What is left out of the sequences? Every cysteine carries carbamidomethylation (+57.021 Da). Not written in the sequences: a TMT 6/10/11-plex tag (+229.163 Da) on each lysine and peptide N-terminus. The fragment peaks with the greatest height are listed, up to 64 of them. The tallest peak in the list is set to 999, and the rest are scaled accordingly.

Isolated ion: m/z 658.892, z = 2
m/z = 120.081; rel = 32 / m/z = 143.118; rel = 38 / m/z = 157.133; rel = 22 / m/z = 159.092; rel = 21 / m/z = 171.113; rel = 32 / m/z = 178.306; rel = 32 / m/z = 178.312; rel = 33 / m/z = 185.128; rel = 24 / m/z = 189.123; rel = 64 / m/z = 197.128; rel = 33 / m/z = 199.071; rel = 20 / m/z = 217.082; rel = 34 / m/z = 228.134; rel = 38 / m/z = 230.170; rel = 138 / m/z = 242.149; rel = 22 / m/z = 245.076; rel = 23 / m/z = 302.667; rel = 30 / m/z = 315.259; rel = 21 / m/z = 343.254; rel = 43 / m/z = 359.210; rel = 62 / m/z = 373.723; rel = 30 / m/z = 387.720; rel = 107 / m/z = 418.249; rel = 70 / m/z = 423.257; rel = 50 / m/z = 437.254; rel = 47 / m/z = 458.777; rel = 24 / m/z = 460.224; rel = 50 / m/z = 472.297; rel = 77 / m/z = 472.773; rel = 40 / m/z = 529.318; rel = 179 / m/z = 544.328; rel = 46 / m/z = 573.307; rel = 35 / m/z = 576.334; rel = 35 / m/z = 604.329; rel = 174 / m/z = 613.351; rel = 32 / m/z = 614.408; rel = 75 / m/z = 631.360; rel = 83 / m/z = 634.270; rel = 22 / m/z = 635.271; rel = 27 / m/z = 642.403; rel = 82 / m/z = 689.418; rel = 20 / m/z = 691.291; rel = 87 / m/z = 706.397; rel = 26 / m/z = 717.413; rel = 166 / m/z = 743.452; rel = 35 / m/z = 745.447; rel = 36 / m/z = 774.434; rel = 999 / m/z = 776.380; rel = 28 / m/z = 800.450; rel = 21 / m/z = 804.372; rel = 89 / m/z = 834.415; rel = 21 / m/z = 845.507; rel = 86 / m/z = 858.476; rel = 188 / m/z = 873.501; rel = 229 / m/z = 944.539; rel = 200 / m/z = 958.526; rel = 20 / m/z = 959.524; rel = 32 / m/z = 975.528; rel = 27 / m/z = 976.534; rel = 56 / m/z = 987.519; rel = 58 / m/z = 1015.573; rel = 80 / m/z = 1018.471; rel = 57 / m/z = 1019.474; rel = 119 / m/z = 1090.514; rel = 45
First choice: STWLGVAALGL (0.99)
Backbone bonds with an ion: 8 of 10
Order not fixed by the main ion series: S1-T2, G10-L11
Annotated peaks: 157.13 -> int. AL-CO | 159.09 -> W immonium | 171.11 -> y2-H2O | 185.13 -> int. AL | 189.12 -> y2 | 228.13 -> int. GVA | 230.17 -> whole tag | 242.15 -> int. VAA | 418.25 -> b2 | 576.33 -> a3 | 604.33 -> b3 | 689.42 -> a4 | 717.41 -> b4 | 774.43 -> b5 | 845.51 -> a6 | 873.50 -> b6 | 944.54 -> b7 | 1015.57 -> b8

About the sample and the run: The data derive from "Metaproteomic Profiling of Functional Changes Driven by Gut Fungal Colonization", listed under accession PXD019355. Sample source (organism): Mus musculus. The protein sample was treated with trypsin for digestion. Spectra were recorded on Orbitrap Fusion Lumos using HCD fragmentation.